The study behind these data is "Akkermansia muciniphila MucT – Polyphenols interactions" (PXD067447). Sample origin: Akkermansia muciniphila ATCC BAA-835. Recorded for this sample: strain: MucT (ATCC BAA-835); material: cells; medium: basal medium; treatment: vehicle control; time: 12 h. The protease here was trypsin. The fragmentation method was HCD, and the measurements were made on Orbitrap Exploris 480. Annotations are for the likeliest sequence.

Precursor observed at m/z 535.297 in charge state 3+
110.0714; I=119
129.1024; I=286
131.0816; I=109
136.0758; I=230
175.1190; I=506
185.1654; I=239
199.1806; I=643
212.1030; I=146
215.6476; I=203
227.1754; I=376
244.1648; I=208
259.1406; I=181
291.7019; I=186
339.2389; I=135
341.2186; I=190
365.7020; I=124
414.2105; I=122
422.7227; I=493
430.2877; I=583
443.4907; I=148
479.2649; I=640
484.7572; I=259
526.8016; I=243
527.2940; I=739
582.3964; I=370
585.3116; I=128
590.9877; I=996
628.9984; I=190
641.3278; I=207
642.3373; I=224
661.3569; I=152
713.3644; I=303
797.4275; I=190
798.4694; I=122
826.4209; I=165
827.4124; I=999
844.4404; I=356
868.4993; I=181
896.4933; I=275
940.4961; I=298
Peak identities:
m/z 582.3964: y(5)
m/z 129.1024: b(2)++
m/z 136.0758: immonium Y
m/z 244.1648: y(2)
m/z 291.7019: y(5)++
m/z 798.4694: y(7)
Peptide call: KKEADYADTPLKPK (0.90)
Modifications: none
Molecular formula: C72H118N18O23
Explained intensity: 11%
Protein: HNH Cas9-type domain-containing protein (Amuc_2010, B2UP49)
Location: 450-463
Neutral mass: 1602.869 Da
Order not shown by the fragments: E3-A7, D8-T9, P10-K12, P13-K14
Apparently also in the isolation window: ILNANDRVR [z=2] - y(1) 175.1190, b(2) 227.1754, b(3) 341.2186, y(3) 430.2877, b(6) 641.3278, b(7) 797.4275, y(7) 844.4404, b(8) 896.4933